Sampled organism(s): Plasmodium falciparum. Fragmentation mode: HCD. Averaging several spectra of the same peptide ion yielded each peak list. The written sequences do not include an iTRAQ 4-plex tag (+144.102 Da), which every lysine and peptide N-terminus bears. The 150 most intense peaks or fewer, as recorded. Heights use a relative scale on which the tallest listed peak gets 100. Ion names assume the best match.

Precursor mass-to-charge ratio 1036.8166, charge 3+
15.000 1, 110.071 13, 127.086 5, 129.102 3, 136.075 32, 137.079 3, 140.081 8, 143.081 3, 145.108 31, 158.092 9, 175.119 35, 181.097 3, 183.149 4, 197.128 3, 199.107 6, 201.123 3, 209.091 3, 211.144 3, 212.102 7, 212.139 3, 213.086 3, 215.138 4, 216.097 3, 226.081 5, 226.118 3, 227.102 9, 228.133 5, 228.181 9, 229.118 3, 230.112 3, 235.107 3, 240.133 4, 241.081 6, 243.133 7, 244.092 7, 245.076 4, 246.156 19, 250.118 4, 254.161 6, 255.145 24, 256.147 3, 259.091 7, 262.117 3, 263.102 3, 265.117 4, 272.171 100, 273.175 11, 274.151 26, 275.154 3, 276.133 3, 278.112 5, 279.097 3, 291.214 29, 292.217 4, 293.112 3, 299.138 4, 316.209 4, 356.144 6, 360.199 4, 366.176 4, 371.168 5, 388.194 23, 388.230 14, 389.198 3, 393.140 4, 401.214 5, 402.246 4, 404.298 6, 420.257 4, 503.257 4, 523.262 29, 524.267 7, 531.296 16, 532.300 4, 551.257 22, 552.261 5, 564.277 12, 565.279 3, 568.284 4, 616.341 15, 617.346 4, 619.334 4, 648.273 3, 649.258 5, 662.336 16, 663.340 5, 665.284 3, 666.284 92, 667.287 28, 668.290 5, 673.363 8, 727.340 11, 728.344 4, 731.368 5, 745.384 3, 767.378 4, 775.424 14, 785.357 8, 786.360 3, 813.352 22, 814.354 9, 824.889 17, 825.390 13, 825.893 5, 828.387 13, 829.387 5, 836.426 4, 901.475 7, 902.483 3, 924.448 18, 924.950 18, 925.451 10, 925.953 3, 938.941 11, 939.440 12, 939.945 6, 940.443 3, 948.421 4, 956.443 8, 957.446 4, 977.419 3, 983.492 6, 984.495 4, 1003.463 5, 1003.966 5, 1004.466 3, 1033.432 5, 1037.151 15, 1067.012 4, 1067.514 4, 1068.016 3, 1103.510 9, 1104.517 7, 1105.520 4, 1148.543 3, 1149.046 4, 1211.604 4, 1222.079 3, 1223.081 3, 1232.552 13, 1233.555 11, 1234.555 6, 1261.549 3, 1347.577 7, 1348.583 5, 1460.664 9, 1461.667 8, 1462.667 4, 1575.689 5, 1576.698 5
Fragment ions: 175.12 (y1) | 272.17 (y2) | 401.21 (y3) | 564.28 (y4) | 727.34 (y5) | 828.39 (y6) | 956.44 (y7) | 1103.51 (y8) | 1232.55 (y9) | 1347.58 (y10) | 1460.66 (y11) | 1575.69 (y12) | 924.45 (y13²⁺) | 1067.01 (y16²⁺) | 1148.54 (y17²⁺) | 1222.08 (y18²⁺) | 274.15 (b1) | 388.19 (b2) | 551.26 (b3) | 666.28 (b4) | 813.35 (b5) | 1033.43 (b7) | 1261.55 (b9) | 767.38 (b10²⁺) | 824.89 (b11²⁺) | 938.94 (b13²⁺) | 1003.46 (b14²⁺) | 158.09 (y1-NH3) | 254.16 (y2-H2O) | 255.15 (y2-NH3) | 665.28 (y10-H2O²⁺) | 371.17 (b2-NH3) | 648.27 (b4-H2O) | 649.26 (b4-NH3) | 246.16 (a1) | 360.20 (a2) | 523.26 (a3) | 785.36 (a5) | 1233.56 (a9) | 199.11 (int. EP-CO) | 201.12 (int. LD-CO) | 209.09 (int. EP-H2O) | 212.10 (int. QT-H2O) | 227.10 (int. EP) | 229.12 (int. LD) | 230.11 (int. QT) | 235.11 (int. DF-CO) | 245.08 (int. DE) | 250.12 (int. NY-CO) | 263.10 (int. DF) | 265.12 (int. TY) | 276.13 (int. FQ) | 278.11 (int. NY) | 279.10 (int. YD) | 293.11 (int. YE) | 388.23 (int. DK) | 393.14 (int. NYD) | 503.26 (int. DKD) | 616.34 (int. LDKD) | 136.08 (immonium Y) | 145.11 (whole tag) | 137.08 (immonium Y 13C) | 256.15 (y2-NH3 13C) | 273.18 (y2 13C) | 275.15 (b1 13C) | 389.20 (b2 13C) | 524.27 (a3 13C) | 552.26 (b3 13C) | 565.28 (y4 13C) | 617.35 (int. LDKD 13C) | 667.29 (b4 13C) | 668.29 (b4 13C2) | 728.34 (y5 13C) | 786.36 (a5 13C) | 814.35 (b5 13C) | 825.39 (b11²⁺ 13C) | 825.89 (b11²⁺ 13C2) | 829.39 (y6 13C) | 924.95 (y13²⁺ 13C) | 925.45 (y13²⁺ 13C2) | 925.95 (y13²⁺ 13C3) | 939.44 (b13²⁺ 13C) | 939.95 (b13²⁺ 13C2) | 940.44 (b13²⁺ 13C3) | 957.45 (y7 13C) | 1003.97 (b14²⁺ 13C) | 1004.47 (b14²⁺ 13C2) | 1067.51 (y16²⁺ 13C) | 1068.02 (y16²⁺ 13C2) | 1104.52 (y8 13C) | 1105.52 (y8 13C2) | 1149.05 (y17²⁺ 13C) | 1234.56 (a9 13C) | 1348.58 (y10 13C) | 1461.67 (y11 13C) | 1462.67 (y11 13C2) | 1576.70 (y12 13C)
Call: ENYDFYGLDKDLDEFQTYYEPR, 0.99
Elemental formula: C137[13C]6H198N30[15N]2O46 | Theoretical neutral mass: 3107.4280 Da | Bonds covered: 20 of 21 | Order taken from the database: L8-D9